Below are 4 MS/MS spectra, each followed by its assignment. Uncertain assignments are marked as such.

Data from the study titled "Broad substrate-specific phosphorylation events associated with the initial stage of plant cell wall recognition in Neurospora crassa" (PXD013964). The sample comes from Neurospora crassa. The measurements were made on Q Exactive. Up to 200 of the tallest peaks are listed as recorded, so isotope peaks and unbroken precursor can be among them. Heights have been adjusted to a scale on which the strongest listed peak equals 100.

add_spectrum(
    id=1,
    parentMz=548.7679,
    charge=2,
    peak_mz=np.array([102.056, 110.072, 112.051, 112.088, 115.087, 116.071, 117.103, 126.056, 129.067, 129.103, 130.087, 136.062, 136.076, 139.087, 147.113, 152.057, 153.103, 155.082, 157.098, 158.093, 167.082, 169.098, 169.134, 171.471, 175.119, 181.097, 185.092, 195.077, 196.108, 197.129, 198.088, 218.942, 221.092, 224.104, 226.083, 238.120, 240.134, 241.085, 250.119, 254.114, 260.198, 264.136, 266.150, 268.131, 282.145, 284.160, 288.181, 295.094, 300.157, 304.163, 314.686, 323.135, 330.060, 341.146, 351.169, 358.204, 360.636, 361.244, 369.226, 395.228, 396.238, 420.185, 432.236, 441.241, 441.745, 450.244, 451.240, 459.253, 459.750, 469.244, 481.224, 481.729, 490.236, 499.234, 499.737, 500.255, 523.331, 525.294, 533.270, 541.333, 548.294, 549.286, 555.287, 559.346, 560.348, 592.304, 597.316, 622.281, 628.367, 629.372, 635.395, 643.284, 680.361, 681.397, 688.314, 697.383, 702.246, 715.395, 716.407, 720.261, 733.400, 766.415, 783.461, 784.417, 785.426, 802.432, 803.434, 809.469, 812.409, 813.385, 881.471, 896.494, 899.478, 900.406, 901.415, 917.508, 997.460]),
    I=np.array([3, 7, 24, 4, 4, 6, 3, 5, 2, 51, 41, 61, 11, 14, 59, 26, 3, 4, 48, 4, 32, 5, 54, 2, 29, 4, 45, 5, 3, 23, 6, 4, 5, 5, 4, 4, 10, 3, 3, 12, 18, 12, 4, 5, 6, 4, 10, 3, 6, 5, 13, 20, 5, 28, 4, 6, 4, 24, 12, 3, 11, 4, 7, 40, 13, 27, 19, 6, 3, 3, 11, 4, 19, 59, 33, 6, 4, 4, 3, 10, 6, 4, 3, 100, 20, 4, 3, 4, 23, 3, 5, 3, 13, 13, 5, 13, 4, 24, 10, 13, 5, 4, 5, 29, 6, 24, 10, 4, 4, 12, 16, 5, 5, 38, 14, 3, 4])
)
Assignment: VPSSS[Phospho]PTTIK, very strong
Elemental formula: C44H78N11O19P; Explained intensity: 55%; Backbone bonds with an ion: 7 of 9
Fragment matches: 129.103 y1-H2O; 130.087 y1-NH3; 147.113 y1; 157.098 internal PS-CO; 167.082 internal PS-H2O; 169.134 a2; 185.092 internal PS; 197.129 b2; 260.198 y2; 266.150 b3-H2O; 282.145 internal PTT-H2O; 284.160 b3; 300.157 internal PTT; 314.686 y6-H3PO4++; 358.204 y7-H3PO4++; 361.244 y3; 450.244 y9-H3PO4++; 490.236 y9-H2O++; 499.234 y9++; 499.737 y9++ 13C; 541.333 y5-H2O; 559.346 y5; 560.348 y5 13C; 628.367 y6-H3PO4; 629.372 y6-H3PO4 13C; 715.395 y7-H3PO4; 716.407 y7-H3PO4 13C; 802.432 y8-H3PO4; 803.434 y8-H3PO4 13C; 813.385 y7; 899.478 y9-H3PO4; 900.406 y8; 901.415 y8 13C; 997.460 y9

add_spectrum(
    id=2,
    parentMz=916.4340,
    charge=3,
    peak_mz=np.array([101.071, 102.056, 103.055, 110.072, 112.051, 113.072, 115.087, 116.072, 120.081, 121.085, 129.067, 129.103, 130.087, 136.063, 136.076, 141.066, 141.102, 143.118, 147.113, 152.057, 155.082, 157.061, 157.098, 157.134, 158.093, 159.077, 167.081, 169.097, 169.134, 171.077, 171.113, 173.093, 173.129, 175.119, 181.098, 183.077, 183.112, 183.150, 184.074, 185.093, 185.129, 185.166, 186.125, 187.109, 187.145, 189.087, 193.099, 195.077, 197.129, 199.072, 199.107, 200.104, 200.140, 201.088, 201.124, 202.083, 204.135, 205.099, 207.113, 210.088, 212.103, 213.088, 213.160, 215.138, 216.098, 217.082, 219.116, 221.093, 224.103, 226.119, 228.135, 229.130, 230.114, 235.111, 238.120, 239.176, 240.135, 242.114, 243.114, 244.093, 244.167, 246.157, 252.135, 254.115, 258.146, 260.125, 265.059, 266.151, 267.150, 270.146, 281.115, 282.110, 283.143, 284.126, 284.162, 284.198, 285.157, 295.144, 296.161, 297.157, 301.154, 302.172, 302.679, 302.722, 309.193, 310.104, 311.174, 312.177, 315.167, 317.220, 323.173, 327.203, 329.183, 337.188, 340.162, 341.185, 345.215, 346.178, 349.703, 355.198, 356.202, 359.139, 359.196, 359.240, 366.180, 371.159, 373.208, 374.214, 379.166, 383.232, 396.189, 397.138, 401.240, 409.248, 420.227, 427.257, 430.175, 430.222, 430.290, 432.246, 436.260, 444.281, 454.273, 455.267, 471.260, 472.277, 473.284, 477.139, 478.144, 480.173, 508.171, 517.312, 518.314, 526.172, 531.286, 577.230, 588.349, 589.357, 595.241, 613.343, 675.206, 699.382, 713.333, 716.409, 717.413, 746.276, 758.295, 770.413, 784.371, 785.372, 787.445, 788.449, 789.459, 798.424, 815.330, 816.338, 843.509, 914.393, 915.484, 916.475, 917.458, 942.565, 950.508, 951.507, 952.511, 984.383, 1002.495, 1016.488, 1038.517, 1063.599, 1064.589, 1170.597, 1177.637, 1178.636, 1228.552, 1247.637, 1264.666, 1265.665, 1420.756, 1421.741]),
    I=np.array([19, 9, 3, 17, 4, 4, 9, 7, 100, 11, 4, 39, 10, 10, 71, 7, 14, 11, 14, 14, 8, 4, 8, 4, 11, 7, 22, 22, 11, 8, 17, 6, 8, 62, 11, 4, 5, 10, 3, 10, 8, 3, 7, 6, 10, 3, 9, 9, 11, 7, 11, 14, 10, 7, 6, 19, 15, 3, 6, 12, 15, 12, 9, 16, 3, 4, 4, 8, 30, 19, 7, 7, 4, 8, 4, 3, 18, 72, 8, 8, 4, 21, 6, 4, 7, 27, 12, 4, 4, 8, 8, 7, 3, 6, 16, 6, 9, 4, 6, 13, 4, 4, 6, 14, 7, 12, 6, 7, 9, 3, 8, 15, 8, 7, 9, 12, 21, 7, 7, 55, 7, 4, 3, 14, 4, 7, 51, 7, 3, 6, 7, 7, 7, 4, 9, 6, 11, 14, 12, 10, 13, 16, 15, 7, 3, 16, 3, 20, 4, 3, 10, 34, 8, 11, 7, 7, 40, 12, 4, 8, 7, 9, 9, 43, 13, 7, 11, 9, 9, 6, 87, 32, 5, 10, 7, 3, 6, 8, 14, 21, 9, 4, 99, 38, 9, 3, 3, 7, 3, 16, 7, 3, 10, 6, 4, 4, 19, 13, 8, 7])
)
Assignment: ASTLVPS[Phospho]PDSEYGVSNLYAQASALAR, moderate / ASTLVPSPDS[Phospho]EYGVSNLYAQASALAR, very weak
The site of the modification is ambiguous.
Fragment matches (first sequence): 101.071 Q immonium; 102.056 E immonium; 129.103 internal GV-CO; 136.076 Y immonium; 141.066 b2-H2O; 157.098 internal GV; 157.134 internal AL-CO; 158.093 y1-NH3; 159.077 b2; 169.097 internal VS-H2O; 169.134 internal VP-CO; 171.077 internal ST-H2O; 175.119 y1; 184.074 internal SN-H2O; 185.093 internal PD-CO; 185.129 internal AL; 185.166 internal LV-CO; 187.109 internal VS; 187.145 internal TL-CO; 189.087 internal ST; 193.099 internal YG-CO; 197.129 internal VP; 199.072 internal SE-H2O; 200.104 internal AQ; 200.140 internal NL-CO; 202.083 internal SN; 207.113 internal YA-CO; 212.103 internal ASA-H2O; 213.088 internal PD; 213.160 internal LV; 215.138 internal TL; 217.082 internal SE; 221.093 internal YG; 228.135 internal NL; 229.130 y2-NH3; 230.114 internal ASA; 235.111 internal YA; 242.114 b3-H2O; 243.114 b3-H2O 13C; 246.157 y2; 260.125 b3; 265.059 internal PS[Phospho]; 283.143 internal VSN-H2O; 284.162 internal STL-H2O; 297.157 internal SNL-H2O; 301.154 internal VSN; 302.172 internal STL; 315.167 internal SNL; 345.215 a4; 349.703 y7-H2O++; 355.198 b4-H2O; 356.202 b4-H2O 13C; 359.240 y3; 373.208 b4; 374.214 b4 13C; 401.240 internal STLV; 444.281 a5; 454.273 b5-H2O; 472.277 b5; 473.284 b5 13C; 477.139 internal PS[Phospho]PD; 478.144 internal PS[Phospho]PD 13C; 517.312 y5; 518.314 y5 13C; 588.349 y6; 589.357 y6 13C; 699.382 y7-NH3; 716.409 y7; 717.413 y7 13C; 770.413 y8-NH3; 787.445 y8; 788.449 y8 13C; 789.459 y8 13C2; 950.508 y9; 951.507 y9 13C; 952.511 y9 13C2; 1063.599 y10; 1064.589 y10 13C; 1177.637 y11; 1178.636 y11 13C; 1247.637 y12-NH3; 1264.666 y12; 1265.665 y12 13C; 1420.756 y14; 1421.741 y14 13C

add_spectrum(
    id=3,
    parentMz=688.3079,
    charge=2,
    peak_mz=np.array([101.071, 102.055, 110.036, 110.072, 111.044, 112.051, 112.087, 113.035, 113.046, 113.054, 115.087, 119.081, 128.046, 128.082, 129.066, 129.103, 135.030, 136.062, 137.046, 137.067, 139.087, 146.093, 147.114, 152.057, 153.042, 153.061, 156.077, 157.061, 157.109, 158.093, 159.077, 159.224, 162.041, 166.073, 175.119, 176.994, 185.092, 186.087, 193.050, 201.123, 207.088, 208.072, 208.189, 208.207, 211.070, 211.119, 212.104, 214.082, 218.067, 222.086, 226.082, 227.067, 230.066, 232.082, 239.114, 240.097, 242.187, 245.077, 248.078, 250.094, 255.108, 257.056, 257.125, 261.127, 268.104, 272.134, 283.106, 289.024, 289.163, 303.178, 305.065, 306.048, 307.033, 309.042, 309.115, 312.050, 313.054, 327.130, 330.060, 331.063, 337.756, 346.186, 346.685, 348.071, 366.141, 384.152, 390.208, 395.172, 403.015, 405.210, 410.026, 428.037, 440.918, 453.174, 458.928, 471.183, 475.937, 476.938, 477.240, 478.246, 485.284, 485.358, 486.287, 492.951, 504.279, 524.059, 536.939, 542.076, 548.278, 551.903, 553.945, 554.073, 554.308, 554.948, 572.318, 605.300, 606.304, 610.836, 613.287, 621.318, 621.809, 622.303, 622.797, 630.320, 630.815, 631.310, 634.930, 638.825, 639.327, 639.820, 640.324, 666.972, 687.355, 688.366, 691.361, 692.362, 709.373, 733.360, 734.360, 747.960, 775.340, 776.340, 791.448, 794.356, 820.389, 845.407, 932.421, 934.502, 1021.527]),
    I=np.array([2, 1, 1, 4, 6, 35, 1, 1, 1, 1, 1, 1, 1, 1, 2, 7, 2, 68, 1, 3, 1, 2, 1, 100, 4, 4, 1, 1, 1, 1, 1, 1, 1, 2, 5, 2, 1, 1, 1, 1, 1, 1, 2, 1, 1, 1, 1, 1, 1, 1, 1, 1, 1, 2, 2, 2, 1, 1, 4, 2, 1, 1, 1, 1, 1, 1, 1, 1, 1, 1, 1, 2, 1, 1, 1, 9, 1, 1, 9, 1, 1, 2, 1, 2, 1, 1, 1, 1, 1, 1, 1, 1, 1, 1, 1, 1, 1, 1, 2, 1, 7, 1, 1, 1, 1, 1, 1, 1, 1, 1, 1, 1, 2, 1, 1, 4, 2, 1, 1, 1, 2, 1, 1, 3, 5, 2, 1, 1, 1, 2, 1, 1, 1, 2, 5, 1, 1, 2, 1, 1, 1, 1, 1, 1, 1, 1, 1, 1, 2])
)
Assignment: no reliable match

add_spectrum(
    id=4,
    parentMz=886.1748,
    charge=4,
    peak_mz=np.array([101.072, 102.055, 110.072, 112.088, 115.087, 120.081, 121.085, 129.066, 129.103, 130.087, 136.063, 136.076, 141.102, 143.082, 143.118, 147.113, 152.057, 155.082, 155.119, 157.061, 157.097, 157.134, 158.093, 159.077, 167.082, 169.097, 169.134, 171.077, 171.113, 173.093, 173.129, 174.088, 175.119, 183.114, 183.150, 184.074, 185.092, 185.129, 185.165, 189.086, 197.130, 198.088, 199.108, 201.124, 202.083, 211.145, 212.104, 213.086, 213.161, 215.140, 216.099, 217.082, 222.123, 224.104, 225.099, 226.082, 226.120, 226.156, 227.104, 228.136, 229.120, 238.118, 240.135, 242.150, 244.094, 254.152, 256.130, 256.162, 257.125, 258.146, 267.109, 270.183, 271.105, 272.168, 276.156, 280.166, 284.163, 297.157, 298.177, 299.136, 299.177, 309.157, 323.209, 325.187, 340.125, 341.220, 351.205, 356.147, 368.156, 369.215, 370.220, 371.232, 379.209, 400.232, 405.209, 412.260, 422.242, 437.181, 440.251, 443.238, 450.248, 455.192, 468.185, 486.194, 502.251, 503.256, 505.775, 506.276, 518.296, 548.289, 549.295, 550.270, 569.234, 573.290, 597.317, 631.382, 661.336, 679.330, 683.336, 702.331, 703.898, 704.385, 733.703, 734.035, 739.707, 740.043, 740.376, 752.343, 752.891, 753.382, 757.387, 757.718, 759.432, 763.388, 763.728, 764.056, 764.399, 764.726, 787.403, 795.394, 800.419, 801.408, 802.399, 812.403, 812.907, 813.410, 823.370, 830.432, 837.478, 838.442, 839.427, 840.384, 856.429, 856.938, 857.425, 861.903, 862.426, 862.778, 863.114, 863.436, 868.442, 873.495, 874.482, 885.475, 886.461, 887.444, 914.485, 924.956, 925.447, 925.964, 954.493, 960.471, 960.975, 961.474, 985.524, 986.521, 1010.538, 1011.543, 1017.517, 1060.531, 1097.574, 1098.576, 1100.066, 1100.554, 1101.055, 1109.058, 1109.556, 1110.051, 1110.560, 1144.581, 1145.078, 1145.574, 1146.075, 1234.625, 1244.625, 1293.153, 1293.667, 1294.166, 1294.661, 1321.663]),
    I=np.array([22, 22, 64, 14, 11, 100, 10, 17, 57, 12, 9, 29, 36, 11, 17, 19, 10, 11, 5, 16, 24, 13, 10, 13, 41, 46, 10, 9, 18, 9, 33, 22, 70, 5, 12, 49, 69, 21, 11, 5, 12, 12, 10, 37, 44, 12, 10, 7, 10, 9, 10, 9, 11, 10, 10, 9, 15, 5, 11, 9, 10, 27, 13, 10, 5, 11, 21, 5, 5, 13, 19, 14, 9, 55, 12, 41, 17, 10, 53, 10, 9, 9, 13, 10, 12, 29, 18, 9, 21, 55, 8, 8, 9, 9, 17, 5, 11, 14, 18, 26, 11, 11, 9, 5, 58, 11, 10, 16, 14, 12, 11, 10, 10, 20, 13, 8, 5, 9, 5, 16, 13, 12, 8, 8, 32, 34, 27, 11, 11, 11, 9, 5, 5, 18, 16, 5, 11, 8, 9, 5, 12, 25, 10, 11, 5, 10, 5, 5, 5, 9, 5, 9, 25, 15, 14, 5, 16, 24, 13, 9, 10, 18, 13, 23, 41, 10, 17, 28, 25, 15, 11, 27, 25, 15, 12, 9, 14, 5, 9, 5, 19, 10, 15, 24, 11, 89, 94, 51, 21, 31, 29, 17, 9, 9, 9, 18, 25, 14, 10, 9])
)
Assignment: not identified